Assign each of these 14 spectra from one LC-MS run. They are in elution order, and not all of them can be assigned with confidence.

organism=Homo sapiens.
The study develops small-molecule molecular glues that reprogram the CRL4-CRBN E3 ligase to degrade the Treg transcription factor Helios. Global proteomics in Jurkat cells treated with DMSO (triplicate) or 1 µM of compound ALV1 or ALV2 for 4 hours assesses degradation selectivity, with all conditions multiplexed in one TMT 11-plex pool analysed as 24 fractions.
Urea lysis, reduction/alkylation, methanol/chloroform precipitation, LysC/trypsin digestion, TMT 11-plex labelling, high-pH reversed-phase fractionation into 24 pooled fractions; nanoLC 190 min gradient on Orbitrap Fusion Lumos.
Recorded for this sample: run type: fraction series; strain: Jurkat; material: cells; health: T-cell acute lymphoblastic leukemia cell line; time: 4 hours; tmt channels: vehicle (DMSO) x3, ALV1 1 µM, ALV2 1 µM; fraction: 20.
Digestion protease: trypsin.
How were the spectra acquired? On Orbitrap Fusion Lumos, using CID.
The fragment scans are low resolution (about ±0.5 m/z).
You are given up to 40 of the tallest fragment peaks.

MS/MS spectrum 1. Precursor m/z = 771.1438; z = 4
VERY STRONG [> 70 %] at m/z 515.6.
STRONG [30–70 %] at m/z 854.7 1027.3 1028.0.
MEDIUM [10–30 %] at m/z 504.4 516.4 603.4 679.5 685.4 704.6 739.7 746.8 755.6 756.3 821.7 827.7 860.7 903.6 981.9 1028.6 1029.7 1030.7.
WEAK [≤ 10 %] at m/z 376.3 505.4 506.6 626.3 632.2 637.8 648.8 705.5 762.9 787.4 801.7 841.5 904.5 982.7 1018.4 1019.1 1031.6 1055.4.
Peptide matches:
1. [TMT6plex]-AHHTGSTASSEITPAQSC[Carbamidomethyl]PPMTVQK[TMT6plex] [good, 90%]
Peaks accounted for: 376.3 is y1, 504.4 is y2, 505.4 is y2 M+1, 515.6 is y7++, 603.4 is y3, 685.4 is b18+++, 704.6 is y4, 755.6 is b13++, 903.6 is b16++ or b7-H2O, 1027.3 is b18++, 1029.7 is y7, 1030.7 is y7 M+1

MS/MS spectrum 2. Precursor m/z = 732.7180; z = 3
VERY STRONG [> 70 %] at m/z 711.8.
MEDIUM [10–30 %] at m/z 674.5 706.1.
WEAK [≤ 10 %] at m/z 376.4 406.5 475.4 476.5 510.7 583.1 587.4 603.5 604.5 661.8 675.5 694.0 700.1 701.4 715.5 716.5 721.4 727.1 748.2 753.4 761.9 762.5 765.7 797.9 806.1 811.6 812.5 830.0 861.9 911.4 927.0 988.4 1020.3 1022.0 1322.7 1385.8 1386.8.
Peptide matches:
1. [TMT6plex]-DIETTTM[Oxidation]SNFHAQVK[TMT6plex] [good, 90%]
Peaks accounted for: 376.4 is y1, 406.5 is y5++, 475.4 is y2, 476.5 is y2 M+1, 587.4 is b3, 603.5 is y3, 604.5 is y3 M+1, 674.5 is y4, 675.5 is y4 M+1, 761.9 is b11++, 811.6 is y5, 812.5 is y5 M+1, 1385.8 is b10

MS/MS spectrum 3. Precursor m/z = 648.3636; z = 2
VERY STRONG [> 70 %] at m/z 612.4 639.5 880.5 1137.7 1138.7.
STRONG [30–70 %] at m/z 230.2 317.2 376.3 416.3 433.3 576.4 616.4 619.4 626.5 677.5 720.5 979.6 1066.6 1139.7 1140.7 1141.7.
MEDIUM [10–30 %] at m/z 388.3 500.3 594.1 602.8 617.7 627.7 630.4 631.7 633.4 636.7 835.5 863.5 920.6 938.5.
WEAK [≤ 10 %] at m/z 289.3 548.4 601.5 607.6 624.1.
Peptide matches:
1. [TMT6plex]-SVC[Carbamidomethyl]TWGK[TMT6plex] [firm, 99%]
Peaks accounted for: 289.3 is a1, 317.2 is b1, 376.3 is y1, 388.3 is a2, 416.3 is b2, 433.3 is y2, 548.4 is a3, 576.4 is b3, 601.5 is y3-H2O, 619.4 is y3, 639.5 is p-H2O++, 677.5 is b4, 720.5 is y4, 835.5 is a5, 863.5 is b5, 880.5 is y5, 920.6 is b6, 979.6 is y6

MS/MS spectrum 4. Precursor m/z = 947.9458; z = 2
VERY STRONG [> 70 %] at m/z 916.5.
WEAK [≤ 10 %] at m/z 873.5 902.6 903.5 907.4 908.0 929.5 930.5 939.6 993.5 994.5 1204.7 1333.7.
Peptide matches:
1. [TMT6plex]-GM[Oxidation]EEGEDNLLC[Carbamidomethyl]NLR [tentative, 60%]
2. something unlisted [tentative, 40%]
Peaks accounted for: 902.6 is y7, 993.5 is b7, 1333.7 is b10

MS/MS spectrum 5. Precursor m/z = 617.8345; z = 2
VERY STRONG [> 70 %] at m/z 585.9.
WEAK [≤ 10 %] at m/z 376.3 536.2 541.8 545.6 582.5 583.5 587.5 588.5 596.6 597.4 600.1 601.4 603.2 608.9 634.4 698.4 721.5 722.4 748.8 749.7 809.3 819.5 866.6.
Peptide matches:
1. [TMT6plex]-WFVM[Oxidation]GPPR [good, 90%]
Peaks accounted for: 545.6 is b2-H2O, 608.9 is p-H2O++

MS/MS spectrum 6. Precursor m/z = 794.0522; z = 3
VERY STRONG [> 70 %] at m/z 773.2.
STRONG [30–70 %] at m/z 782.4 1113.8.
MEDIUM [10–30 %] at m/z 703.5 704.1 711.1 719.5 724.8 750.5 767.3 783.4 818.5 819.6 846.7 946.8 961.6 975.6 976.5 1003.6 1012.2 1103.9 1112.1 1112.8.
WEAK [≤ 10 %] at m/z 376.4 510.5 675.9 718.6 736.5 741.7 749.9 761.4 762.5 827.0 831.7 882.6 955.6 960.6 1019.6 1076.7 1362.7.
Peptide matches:
1. [TMT6plex]-YNPNLNTWEHVC[Carbamidomethyl]SLM[Oxidation]TR [good, 90%]
Peaks accounted for: 510.5 is y8++, 718.6 is y11++ or b4, 749.9 is b10++, 831.7 is b5, 882.6 is y7, 1019.6 is y8, 1103.9 is b16++

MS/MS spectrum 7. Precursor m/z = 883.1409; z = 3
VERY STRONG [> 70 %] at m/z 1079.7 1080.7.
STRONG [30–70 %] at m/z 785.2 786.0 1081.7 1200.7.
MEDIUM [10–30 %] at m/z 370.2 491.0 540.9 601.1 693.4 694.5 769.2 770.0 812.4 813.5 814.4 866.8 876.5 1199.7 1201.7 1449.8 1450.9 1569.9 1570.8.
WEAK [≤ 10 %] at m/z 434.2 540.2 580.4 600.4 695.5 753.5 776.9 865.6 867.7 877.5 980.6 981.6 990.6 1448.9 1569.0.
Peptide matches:
1. [TMT6plex]-IPNQALGGVPGSQPLLPSGM[Oxidation]DPTR [good, 90%]
Peaks accounted for: 491.0 is b8++, 600.4 is y11++, 753.5 is b5, 776.9 is y15-NH3++, 785.2 is y15++, 866.8 is b6, 867.7 is b6 M+1, 876.5 is y8, 877.5 is y8 M+1, 980.6 is b8, 981.6 is b8 M+1, 1079.7 is b9, 1199.7 is y11, 1448.9 is b13, 1569.0 is y15

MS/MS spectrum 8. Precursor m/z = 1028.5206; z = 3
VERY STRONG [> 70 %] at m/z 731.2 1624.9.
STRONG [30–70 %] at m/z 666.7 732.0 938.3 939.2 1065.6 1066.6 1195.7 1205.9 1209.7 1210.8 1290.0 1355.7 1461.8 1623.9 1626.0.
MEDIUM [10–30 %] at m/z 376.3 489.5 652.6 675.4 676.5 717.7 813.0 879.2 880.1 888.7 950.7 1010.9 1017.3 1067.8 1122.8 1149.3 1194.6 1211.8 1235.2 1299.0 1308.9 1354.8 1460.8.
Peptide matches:
1. [TMT6plex]-SNVSSFVDEHEPSMVSSSC[Carbamidomethyl]ISVIK[TMT6plex] [good, 90%]
Peaks accounted for: 376.3 is y1, 489.5 is y2, 666.7 is b10++, 675.4 is y4, 731.2 is b11++, 888.7 is b14++, 938.3 is b15++, 950.7 is b7, 1065.6 is b8, 1122.8 is y8, 1194.6 is b9, 1209.7 is y9, 1210.8 is y9 M+1, 1308.9 is y10, 1354.8 is b23++, 1460.8 is b11, 1623.9 is y13

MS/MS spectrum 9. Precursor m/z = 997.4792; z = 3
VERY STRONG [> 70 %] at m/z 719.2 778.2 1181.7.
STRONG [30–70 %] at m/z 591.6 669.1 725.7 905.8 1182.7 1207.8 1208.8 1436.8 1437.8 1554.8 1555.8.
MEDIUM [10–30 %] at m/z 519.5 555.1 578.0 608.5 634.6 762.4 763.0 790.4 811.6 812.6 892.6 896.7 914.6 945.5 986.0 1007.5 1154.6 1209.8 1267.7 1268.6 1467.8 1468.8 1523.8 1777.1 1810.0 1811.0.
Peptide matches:
1. [TMT6plex]-NSNMSDEFISLSPGTPPSTLSSSSYR [good, 90%]
Peaks accounted for: 578.0 is b8++, 591.6 is y11++, 634.6 is b9++, 719.2 is y14++, 762.4 is y15++, 778.2 is b12++, 896.7 is b15-H2O++, 905.8 is b15++, 1007.5 is b7, 1154.6 is b8, 1181.7 is y11, 1182.7 is y11 M+1, 1267.7 is b9, 1268.6 is b9 M+1, 1436.8 is y14, 1437.8 is y14 M+1, 1467.8 is b11, 1468.8 is b11 M+1, 1523.8 is y15, 1554.8 is b12, 1555.8 is b12 M+1, 1810.0 is b15, 1811.0 is b15 M+1

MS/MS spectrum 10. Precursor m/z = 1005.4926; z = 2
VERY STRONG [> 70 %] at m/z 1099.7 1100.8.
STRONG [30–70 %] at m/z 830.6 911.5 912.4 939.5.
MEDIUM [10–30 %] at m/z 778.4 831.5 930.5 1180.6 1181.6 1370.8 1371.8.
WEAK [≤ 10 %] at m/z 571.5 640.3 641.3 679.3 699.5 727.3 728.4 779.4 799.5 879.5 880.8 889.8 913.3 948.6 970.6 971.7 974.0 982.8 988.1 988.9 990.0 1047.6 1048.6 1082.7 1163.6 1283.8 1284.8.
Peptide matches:
1. [TMT6plex]-ILDQMPATPSSPM[Oxidation]YVD [good, 90%]
Peaks accounted for: 571.5 is b3, 640.3 is y5, 699.5 is b4, 727.3 is y6, 728.4 is y6 M+1, 830.6 is b5, 911.5 is y8, 970.6 is a7, 1082.7 is b8-NH3, 1099.7 is b8, 1180.6 is y11, 1283.8 is b10, 1370.8 is b11

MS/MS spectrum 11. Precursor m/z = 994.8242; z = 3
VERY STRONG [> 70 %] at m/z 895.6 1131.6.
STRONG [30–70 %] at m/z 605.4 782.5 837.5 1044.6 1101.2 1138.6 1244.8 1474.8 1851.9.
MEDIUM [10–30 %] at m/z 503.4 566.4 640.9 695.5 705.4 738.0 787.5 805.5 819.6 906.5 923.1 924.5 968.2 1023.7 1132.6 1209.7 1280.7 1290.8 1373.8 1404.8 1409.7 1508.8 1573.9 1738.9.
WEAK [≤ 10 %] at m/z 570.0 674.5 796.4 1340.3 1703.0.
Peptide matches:
1. [TMT6plex]-ENNSYSVDAAEVTELHVISYEVER [firm, 99%]
Peaks accounted for: 566.4 is y9++, 570.0 is b8++, 605.4 is b9++, 640.9 is b10++, 674.5 is b4, 695.5 is y5, 705.4 is b11++, 738.0 is y12++, 782.5 is y6, 787.5 is y13++, 796.4 is b13-H2O++, 805.5 is b13++, 837.5 is b5, 895.6 is y7, 906.5 is b6-H2O, 923.1 is y16++, 924.5 is b6, 1023.7 is b7, 1044.6 is b17++, 1101.2 is b18++, 1131.6 is y9, 1132.6 is y9 M+1, 1138.6 is b8, 1209.7 is b9, 1244.8 is y10, 1280.7 is b10, 1290.8 is b21++, 1340.3 is b22++, 1373.8 is y11, 1404.8 is b23++, 1409.7 is b11, 1474.8 is y12, 1508.8 is b12, 1573.9 is y13, 1703.0 is y14, 1738.9 is b14, 1851.9 is b15

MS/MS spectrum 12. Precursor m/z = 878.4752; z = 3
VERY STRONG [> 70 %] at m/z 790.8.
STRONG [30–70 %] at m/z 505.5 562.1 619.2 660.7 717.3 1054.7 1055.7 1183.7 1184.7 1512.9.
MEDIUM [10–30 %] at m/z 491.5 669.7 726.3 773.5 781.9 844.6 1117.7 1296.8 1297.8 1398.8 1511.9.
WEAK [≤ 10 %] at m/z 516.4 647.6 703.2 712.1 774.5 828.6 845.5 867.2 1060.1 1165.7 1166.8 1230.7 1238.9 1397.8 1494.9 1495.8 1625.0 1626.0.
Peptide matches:
1. [TMT6plex]-SSSAPNVHINTIEPVNIDDLIR [good, 90%]
Peaks accounted for: 491.5 is b3, 505.5 is b8++, 516.4 is y4, 562.1 is b9++, 619.2 is b10++, 660.7 is b11-H2O++, 669.7 is b11++, 717.3 is b12-H2O++, 726.3 is b12++, 773.5 is b6, 774.5 is b6 M+1, 781.9 is b13-H2O++ or b13-NH3++, 790.8 is b13++, 844.6 is a7, 1054.7 is y9, 1055.7 is y9 M+1, 1165.7 is y10-H2O, 1166.8 is y10-NH3, 1183.7 is y10, 1296.8 is y11, 1297.8 is y11 M+1, 1397.8 is y12, 1494.9 is y13-NH3, 1495.8 is y13-NH3 M+1, 1511.9 is y13, 1625.0 is y14

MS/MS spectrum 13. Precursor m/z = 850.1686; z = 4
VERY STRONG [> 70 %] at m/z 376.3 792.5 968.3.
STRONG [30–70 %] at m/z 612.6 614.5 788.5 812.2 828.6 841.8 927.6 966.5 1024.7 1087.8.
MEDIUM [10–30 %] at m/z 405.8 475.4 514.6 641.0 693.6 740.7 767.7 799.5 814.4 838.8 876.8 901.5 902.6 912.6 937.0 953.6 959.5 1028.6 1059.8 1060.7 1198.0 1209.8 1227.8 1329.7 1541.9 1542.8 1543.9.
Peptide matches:
1. [TMT6plex]-TEDSLEGC[Carbamidomethyl]LDC[Carbamidomethyl]LLQALAQNNTETSEK[TMT6plex] [tentative, 60%]
2. something unlisted [tentative, 40%]
Peaks accounted for: 376.3 is y1, 693.6 is y4, 968.3 is b15++, 1024.7 is b16++, 1059.8 is b17++

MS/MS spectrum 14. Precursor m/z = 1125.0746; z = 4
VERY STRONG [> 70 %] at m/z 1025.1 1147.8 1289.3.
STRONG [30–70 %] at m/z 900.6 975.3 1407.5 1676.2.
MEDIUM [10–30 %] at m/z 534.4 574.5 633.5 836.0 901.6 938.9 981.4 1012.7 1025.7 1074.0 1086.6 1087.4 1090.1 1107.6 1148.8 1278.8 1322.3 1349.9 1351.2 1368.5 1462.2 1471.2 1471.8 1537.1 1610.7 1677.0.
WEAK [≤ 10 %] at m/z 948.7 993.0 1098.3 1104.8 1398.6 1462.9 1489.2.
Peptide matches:
1. [TMT6plex]-EGPEGANLFIYHLPQEFGDQDLLQMFMPFGNVVSAK[TMT6plex] [good, 90%]
Peaks accounted for: 534.4 is y3, 574.5 is y9++, 633.5 is y4, 836.0 is b13++, 948.7 is b15++, 1086.6 is b17++, 1147.8 is y9, 1148.8 is y9 M+1, 1278.8 is y10, 1398.6 is b23-H2O++, 1407.5 is b23++, 1471.2 is b24++ or y24++, 1537.1 is b25++, 1610.7 is b26++, 1676.2 is b27++